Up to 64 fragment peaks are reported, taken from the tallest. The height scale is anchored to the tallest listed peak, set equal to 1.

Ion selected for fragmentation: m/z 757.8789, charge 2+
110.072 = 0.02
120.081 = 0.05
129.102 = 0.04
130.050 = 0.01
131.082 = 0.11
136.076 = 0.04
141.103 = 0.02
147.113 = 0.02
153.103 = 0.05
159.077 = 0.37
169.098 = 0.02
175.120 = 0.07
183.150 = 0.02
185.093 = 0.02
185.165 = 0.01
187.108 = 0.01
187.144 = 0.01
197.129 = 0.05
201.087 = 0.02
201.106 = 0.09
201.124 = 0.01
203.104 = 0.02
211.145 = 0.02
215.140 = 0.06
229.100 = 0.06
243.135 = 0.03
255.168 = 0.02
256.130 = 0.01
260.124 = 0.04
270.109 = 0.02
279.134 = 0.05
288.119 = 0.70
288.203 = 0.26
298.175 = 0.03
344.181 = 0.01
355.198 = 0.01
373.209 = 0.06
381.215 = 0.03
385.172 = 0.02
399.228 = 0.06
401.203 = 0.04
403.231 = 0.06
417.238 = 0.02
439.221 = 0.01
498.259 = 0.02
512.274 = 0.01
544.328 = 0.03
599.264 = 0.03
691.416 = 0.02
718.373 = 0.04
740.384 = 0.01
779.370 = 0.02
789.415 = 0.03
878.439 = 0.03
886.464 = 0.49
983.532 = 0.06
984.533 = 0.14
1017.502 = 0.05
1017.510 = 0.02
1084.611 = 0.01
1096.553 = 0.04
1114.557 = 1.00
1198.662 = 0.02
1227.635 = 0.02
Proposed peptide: SAEIPMPASLDDIR (0.99)
Modifications: none; Molecular formula: C64H107N17O23S; Calculated mass: 1513.7446 Da; Backbone bonds with an ion: 10 of 13; Source protein: Eukaryotic translation initiation factor 3 subunit H (SMACR_03033, A0A8S8ZNR9); Position in protein: 210-223; Protein's organism: Sordaria macrospora; Measured neutral mass: 1513.743 Da; Order taken from the database: S1-A2, S9-D11
Identified fragments:
110.072 = 0.02 "?"
120.081 = 0.05 "?"
129.102 = 0.04 "?"
130.050 = 0.01 "?"
131.082 = 0.11 "a2"
136.076 = 0.04 "?"
141.103 = 0.02 "int(PA-28)"
147.113 = 0.02 "?"
153.103 = 0.05 "?"
159.077 = 0.37 "b2"
169.098 = 0.02 "int(PA)"
175.120 = 0.07 "y1"
183.150 = 0.02 "int(IP-28)"
185.093 = 0.02 "?"
185.165 = 0.01 "?"
187.108 = 0.01 "?"
187.144 = 0.01 "?"
197.129 = 0.05 "?"
201.087 = 0.02 "int(AE)"
201.106 = 0.09 "int(PM-28)"
201.124 = 0.01 "int(SL)"
203.104 = 0.02 "?"
211.145 = 0.02 "int(IP)"
215.140 = 0.06 "int(EI-28)"
229.100 = 0.06 "int(PM)"
243.135 = 0.03 "int(EI)"
255.168 = 0.02 "?"
256.130 = 0.01 "int(PAS)"
260.124 = 0.04 "a3"
270.109 = 0.02 "b3-18"
279.134 = 0.05 "?"
288.119 = 0.70 "b3"
288.203 = 0.26 "y2"
298.175 = 0.03 "?"
344.181 = 0.01 "?"
355.198 = 0.01 "?"
373.209 = 0.06 "a4"
381.215 = 0.03 "?"
385.172 = 0.02 "?"
399.228 = 0.06 "?"
401.203 = 0.04 "b4"
403.231 = 0.06 "y3"
417.238 = 0.02 "?"
439.221 = 0.01 "?"
498.259 = 0.02 "b5"
512.274 = 0.01 "?"
544.328 = 0.03 "?"
599.264 = 0.03 "int(PASLDD)"
691.416 = 0.02 "?"
718.373 = 0.04 "y6"
740.384 = 0.01 "?"
779.370 = 0.02 "b8-18"
789.415 = 0.03 "y7"
878.439 = 0.03 "?"
886.464 = 0.49 "y8"
983.532 = 0.06 "?"
984.533 = 0.14 "?"
1017.502 = 0.05 "y9"
1017.510 = 0.02 "?"
1084.611 = 0.01 "?"
1096.553 = 0.04 "y10-18"
1114.557 = 1.00 "y10"
1198.662 = 0.02 "?"
1227.635 = 0.02 "y11"

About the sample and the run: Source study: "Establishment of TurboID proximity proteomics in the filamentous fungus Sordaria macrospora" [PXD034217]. Sample species: Sordaria macrospora. The sample was digested using trypsin. Note that the instrument was Q Exactive HF. Processing: isotope clusters collapsed and converted to charge 1; other peaks left as measured.